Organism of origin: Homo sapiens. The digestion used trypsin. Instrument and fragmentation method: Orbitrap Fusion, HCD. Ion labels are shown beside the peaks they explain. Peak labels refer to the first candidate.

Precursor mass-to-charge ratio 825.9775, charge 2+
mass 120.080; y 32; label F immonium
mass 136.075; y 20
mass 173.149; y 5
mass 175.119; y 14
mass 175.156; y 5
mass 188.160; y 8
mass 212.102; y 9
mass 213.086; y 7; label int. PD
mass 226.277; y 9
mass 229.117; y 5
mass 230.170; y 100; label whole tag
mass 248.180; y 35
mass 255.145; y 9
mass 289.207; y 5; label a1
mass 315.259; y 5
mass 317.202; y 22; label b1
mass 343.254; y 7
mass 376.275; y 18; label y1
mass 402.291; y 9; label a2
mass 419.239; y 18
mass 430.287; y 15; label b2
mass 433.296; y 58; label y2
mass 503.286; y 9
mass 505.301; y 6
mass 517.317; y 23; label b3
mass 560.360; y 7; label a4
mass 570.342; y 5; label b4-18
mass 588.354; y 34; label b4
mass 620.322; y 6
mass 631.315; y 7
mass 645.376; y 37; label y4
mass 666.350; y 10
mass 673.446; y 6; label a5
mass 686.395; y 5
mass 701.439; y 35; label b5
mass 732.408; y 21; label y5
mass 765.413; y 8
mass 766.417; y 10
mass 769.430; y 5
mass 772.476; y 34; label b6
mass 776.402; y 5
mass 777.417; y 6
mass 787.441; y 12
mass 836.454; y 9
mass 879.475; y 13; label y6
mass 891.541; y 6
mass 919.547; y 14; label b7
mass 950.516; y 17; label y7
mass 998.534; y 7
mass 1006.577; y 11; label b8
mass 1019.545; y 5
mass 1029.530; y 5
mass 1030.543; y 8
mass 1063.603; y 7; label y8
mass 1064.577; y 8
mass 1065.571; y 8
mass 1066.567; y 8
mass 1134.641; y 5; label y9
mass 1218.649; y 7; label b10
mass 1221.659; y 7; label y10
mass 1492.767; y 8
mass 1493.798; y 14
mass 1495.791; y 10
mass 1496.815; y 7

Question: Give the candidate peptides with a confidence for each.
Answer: {"(tmt)-SLSALAFSPDGK(tmt)": "99%"}

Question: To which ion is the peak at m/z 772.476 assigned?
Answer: Peak m/z 772.476 -> b6: the first 6 residues (SLSALA), charge 1+.

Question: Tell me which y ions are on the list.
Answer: y1, y2, y4, y5, y6, y7, y8, y9 and y10.

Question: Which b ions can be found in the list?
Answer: b1, b2, b3, b4, b5, b6, b7, b8 and b10.